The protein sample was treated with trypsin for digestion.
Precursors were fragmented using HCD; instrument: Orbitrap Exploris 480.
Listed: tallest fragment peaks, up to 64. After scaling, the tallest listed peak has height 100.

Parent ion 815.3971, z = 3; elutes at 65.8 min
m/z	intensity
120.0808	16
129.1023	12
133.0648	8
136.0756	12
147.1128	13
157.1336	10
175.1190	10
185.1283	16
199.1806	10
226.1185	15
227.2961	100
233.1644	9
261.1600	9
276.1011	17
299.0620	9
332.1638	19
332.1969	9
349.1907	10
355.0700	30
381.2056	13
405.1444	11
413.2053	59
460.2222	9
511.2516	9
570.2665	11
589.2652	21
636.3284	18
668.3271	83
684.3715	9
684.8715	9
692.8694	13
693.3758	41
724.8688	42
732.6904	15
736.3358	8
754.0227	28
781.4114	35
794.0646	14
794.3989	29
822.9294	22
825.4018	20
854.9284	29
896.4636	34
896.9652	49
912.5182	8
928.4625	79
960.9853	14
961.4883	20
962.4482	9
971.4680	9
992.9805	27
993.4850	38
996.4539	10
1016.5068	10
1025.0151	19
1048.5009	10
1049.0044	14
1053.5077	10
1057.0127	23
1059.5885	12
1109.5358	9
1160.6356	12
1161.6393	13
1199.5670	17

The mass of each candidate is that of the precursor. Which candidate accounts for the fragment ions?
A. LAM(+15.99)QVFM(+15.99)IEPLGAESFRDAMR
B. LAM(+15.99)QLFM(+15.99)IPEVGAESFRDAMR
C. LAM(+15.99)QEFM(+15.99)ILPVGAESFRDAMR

C, peptide LAM(+15.99)QEFM(+15.99)ILPVGAESFRDAMR.

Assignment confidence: firm
Fragment assignments:
y1+ 175.1190
y10++ 570.2665
y12++ 668.3271
y13++ 724.8688
y14++ 781.4114
y15++ 854.9284
y16++ 928.4625
y17++ 992.9805
y18++ 1057.0127
y19+++ 754.0227
b2+ 185.1283
b3+ 332.1638
b4+ 460.2222
b5+ 589.2652
b6+ 736.3358
b8+ 996.4539
b9+ 1109.5358
y15-CH4SO++ 822.9294
y16-CH4SO++ 896.4636
y17-CH4SO++ 960.9853
y18-CH4SO++ 1025.0151
y18-NH3++ 1048.5009
a2+ 157.1336
precursor-CH4SO+++ 794.0646
internal-M(+15.99)QE 405.1444
F immonium 120.0808
precursor-CH4SO+++ isotope 794.3989
y16-CH4SO++ isotope 896.9652
y17-CH4SO++ isotope 961.4883
y17++ isotope 993.4850
y18-NH3++ isotope 1049.0044